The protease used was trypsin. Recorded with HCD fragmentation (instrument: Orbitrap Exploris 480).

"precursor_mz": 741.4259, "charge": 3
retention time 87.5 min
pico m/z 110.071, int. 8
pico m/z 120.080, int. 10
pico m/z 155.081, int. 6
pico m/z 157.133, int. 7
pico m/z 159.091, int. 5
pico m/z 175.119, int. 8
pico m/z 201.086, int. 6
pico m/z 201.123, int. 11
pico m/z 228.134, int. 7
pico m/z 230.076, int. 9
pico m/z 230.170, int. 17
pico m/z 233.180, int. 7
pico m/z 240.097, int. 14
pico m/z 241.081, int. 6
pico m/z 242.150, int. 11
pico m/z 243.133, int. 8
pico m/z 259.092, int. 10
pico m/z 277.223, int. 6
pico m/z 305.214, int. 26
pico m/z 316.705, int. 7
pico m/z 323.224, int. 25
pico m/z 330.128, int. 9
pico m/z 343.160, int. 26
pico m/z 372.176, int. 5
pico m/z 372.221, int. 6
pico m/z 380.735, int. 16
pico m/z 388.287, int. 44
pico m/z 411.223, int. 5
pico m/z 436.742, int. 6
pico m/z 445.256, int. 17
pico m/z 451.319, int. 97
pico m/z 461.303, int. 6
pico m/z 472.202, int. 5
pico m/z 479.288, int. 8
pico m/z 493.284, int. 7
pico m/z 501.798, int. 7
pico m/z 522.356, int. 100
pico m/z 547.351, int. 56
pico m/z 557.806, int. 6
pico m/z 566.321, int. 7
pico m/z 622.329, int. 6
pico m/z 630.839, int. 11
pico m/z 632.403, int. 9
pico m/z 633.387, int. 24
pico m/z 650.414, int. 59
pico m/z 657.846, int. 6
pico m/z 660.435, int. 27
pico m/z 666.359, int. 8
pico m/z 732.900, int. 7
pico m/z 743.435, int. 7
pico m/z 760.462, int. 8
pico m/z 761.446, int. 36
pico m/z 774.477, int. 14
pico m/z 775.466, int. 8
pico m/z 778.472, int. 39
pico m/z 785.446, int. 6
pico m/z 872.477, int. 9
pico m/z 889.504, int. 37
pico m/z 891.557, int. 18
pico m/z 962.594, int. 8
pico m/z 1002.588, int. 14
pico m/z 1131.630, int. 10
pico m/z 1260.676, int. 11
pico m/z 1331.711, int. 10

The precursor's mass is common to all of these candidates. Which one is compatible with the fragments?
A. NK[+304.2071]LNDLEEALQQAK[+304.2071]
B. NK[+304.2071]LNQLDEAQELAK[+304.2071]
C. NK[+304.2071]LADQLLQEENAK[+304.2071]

The answer is NK[+304.2071]LNDLEEALQQAK[+304.2071], option A. Matches (b and y ions) = 19 for A, 5 for B and 4 for C.

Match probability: 0.99
Peak labels: {"y1": 451.319, "y2": 522.356, "y3": 650.414, "y4": 778.472, "y5": 891.557, "y6": 962.594, "b2": 547.351, "b3": 660.435, "b4": 774.477, "b5": 889.504, "b5++": 445.256, "b6": 1002.588, "b6++": 501.798, "b7": 1131.630, "b7++": 566.321, "b8": 1260.676, "b8++": 630.839, "b9": 1331.711, "b9++": 666.359, "y3-H2O": 632.403, "y3-NH3": 633.387, "y4-H2O": 760.462, "y4-NH3": 761.446, "b5-NH3": 872.477, "b5-NH3++": 436.742, "b6-NH3++": 493.284, "b7-NH3++": 557.806, "b8-NH3++": 622.329, "b9-NH3++": 657.846, "internal EA": 201.086, "internal LN": 228.134, "internal ND": 230.076, "internal EE-H2O": 241.081, "internal LQ": 242.150, "internal LE": 243.133, "internal EE": 259.092, "internal EEA": 330.128, "internal LND": 343.160, "internal LEE": 372.176, "internal NDLE": 472.202, "internal K[+304.2071]LND": 775.466, "intact tag": 305.214}